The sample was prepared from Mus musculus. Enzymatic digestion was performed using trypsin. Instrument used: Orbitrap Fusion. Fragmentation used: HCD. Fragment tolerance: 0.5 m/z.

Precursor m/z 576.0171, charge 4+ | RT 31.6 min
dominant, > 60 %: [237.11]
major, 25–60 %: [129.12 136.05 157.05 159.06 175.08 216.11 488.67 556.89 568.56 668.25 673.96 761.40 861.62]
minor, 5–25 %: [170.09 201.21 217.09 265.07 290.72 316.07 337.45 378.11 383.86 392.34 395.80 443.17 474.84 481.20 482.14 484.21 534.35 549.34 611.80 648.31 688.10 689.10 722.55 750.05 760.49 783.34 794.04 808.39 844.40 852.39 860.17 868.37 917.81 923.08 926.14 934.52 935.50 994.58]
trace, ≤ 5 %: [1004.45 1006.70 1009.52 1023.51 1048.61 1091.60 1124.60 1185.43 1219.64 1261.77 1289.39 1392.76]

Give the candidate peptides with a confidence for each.
TYWESNGSTGSHSITLHMHR (99%)

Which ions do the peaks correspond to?
ion	m/z
y1	175.08
y3	443.17
y8	994.58
y17^2	926.14
b2	265.07
y1-H2O	157.05
y19-H2O^2	1091.60
b9-NH3	1009.52
b12-H2O	1289.39
a2	237.11
y4^2 or b4^2	290.72
b16-H2O^2 or y16-H2O^2	852.39
y16^2 or b16^2	861.62
imm. Y	136.05
imm. W	159.06

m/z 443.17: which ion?
m/z 443.17 is due to y3, that is, the last 3 residues (MHR), charge 1+.

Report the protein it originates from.
Cullin-9 (Cul9, Q80TT8), residues 1194 to 1213.

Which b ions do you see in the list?
b2.